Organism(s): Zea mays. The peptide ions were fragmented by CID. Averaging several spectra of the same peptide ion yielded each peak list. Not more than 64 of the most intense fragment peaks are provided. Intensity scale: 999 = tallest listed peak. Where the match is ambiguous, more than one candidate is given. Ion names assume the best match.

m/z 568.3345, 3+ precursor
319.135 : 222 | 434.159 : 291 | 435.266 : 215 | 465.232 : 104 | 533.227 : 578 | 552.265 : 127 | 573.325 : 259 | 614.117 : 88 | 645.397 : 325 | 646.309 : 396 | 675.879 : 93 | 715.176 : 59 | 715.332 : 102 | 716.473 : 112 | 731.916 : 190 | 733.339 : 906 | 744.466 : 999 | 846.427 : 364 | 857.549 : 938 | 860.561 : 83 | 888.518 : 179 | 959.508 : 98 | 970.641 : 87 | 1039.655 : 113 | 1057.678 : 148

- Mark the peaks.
  319.135 [y2] | 434.159 [y3] | 533.227 [y4] | 646.309 [y5] | 733.339 [y6] | 846.427 [y7] | 959.508 [y8] | 435.266 [b4] | 645.397 [b6] | 744.466 [b7] | 857.549 [b8] | 970.641 [b9] | 1057.678 [b10] | 715.332 [y6-H2O] | 1039.655 [b10-H2O] | 716.473 [a7] | 465.232 [internal IVDH]

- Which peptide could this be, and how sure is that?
  VVVHPLVLLSIVDHY (99%)

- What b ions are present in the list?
  b4, b6, b7, b8, b9 and b10.